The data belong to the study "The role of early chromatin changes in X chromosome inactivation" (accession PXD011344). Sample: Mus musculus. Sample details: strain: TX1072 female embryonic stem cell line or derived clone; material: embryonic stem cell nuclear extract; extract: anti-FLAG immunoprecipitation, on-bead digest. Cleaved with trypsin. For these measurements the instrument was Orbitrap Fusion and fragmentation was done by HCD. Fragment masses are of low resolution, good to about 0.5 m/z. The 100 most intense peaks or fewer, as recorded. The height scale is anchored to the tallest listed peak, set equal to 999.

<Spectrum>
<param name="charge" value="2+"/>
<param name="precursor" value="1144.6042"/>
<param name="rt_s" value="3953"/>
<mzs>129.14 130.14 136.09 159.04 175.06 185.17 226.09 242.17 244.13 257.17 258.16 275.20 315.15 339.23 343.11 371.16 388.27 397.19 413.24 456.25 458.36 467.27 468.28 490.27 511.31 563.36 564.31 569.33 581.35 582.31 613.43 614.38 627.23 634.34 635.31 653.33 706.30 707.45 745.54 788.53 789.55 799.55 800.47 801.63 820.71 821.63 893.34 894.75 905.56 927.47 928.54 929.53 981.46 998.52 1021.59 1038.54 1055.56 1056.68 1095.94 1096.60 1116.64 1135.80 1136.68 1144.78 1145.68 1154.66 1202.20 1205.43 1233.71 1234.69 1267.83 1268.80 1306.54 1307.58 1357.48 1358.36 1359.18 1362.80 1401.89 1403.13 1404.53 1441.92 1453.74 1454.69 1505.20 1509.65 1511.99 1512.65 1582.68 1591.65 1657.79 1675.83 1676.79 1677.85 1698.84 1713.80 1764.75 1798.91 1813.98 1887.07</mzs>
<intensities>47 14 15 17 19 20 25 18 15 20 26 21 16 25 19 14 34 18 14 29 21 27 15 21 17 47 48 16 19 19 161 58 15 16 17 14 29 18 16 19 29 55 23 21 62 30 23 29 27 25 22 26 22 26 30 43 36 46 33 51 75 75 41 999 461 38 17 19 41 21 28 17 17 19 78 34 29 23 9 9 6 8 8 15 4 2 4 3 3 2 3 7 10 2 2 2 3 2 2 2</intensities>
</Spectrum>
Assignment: KITFTDEGELVQQWPQIQK - 99%
Elemental formula: C104H162N26O32
Calculated mass: 2287.1848 Da
Bonds covered: 12 of 18
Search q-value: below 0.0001
From protein: Probable ATP-dependent RNA helicase DDX10 (Ddx10, Q80Y44)
Protein positions: 690-708
Protein's organism: Mus musculus
Measured neutral mass: 2287.194 Da
Marked peaks: y5+ at 613.43; precursor-H2O++ at 1135.80; b10-H2O+ at 1116.64; y5+ M+1 at 614.38; y6+ at 799.55; y1-H2O+ at 129.14; a5+ at 563.36; y8-NH3+ at 1038.54; b11+ at 1233.71; y9+ at 1154.66; y8+ at 1055.56; y3+ at 388.27; b9+ at 1021.59; b6+ at 706.30; y10+ at 1267.83; y2-NH3+ at 258.16; y7+ at 927.47; y6+ M+1 at 800.47; b11+ M+1 at 1234.69; y2+ at 275.20; b4+ at 490.27; y2-H2O+ at 257.17; b2+ at 242.17; b9++ at 511.31; y10+ M+1 at 1268.80; immonium W at 159.04; b13++ at 745.54; y10++ at 634.34; y12+ at 1453.74; b14+ at 1675.83; b14-H2O+ at 1657.79; y15+ at 1798.91